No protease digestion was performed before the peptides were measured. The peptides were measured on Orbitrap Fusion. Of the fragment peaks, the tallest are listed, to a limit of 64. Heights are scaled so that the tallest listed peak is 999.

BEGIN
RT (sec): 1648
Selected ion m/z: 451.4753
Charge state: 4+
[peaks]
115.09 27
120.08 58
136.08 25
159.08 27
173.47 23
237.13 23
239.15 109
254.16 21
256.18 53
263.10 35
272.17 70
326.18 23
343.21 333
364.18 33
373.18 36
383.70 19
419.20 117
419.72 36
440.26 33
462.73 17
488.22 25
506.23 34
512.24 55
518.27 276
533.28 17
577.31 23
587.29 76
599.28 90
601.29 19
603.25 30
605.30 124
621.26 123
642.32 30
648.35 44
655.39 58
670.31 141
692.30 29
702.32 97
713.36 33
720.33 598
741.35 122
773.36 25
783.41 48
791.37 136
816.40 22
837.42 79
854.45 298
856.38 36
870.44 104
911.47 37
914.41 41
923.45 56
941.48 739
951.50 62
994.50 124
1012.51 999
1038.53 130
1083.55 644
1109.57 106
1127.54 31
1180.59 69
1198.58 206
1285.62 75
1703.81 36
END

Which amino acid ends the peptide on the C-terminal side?
A, alanine.

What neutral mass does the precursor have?
The calculation (m/z − 1.00728) × 4 returns 1801.872 Da.

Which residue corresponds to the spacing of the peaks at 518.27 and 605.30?
The observed gap, 87.03, agrees with the residue mass of serine (S), 87.03.

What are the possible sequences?
VRFDSDAASPREEPRA
Est. probability: 0.99

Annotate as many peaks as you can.
b2-NH3²⁺ at 120.08 | internal-AS at 159.08 | b2-NH3 at 239.15 | internal-PR at 254.16 | b2 at 256.18 | internal-FD at 263.10 | y3-NH3 at 326.18 | y3 at 343.21 | internal-RFD at 419.20 | y8-NH3²⁺ at 462.73 | internal-RFDS at 506.23 | internal-PREE at 512.24 | b4 at 518.27 | y10-H2O²⁺ at 533.28 | a5 at 577.31 | b5-H2O at 587.29 | y5 at 601.29 | b5 at 605.30 | b6-H2O at 702.32 | b6 at 720.33 | b7-H2O at 773.36 | b7 at 791.37 | y7-NH3 at 837.42 | y7 at 854.45 | y8 at 941.48 | y9-H2O at 994.50 | y9 at 1012.51 | y10 at 1083.55 | y11 at 1198.58 | y12 at 1285.62 | y15 at 1703.81